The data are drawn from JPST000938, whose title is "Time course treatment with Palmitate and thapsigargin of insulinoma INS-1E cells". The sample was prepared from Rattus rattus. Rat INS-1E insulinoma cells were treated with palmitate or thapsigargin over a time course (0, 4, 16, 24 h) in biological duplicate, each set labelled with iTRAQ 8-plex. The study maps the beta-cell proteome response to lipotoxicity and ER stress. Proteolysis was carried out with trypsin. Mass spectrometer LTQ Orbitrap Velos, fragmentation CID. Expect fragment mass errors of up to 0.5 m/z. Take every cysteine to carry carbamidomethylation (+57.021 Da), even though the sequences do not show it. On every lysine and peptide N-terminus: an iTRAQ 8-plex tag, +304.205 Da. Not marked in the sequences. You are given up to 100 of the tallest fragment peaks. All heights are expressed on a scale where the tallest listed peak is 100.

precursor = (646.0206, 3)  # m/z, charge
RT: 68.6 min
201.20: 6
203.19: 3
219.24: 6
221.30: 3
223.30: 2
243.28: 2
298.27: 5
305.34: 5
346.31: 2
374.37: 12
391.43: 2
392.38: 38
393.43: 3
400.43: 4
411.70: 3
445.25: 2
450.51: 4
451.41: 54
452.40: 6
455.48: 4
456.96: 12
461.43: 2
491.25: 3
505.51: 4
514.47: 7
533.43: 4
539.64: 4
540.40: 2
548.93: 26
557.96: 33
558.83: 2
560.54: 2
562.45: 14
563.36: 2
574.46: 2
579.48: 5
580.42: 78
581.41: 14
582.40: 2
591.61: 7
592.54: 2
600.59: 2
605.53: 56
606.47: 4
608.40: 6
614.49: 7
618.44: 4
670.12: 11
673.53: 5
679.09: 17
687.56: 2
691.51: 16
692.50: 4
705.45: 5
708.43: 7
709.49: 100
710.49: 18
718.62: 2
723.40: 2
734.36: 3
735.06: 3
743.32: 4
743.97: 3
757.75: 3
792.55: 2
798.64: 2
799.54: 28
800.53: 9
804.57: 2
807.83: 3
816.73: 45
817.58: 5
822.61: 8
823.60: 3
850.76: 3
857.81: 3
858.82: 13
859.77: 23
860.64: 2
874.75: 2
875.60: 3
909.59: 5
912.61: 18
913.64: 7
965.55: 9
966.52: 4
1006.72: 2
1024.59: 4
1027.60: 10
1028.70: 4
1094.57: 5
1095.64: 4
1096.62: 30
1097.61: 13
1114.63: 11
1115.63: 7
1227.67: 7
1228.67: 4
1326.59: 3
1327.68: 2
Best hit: SPFYLDSLEEK (0.99)
Mods: only the fixed ones | Chemical formula: C75[13C]14H138N18[15N]2O27 | Theoretical neutral mass: 1935.0451 Da | Error: -2.6 ppm | Explained intensity: 70% | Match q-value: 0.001 | Order not fixed by the main ion series: P2-Y4
Fragment annotation:
b1 392.38
b1 13C 393.43
y1 451.41
y1 13C 452.40
y5 2+ 455.48
b5 2+ 456.96
a2 461.43
b7-H2O 2+ 548.93
b7 2+ 557.96
y2-H2O 562.45
y2 580.42
y2 13C 581.41
b8-H2O 2+ 605.53
a3 608.40
b8 2+ 614.49
b3-H2O 618.44
b9-H2O 2+ 670.12
b9 2+ 679.09
y3-H2O 691.51
y3 709.49
y3 13C 710.49
b4 799.54
b4 13C 800.53
y4-H2O 804.57
y4 822.61
y4 13C 823.60
y5 909.59
b5 912.61
b5 13C 913.64
y6 1024.59
b6 1027.60
b6 13C 1028.70
b7-H2O 1096.62
b7-H2O 13C 1097.61
b7 1114.63
b7 13C 1115.63
b8 1227.67
b8 13C 1228.67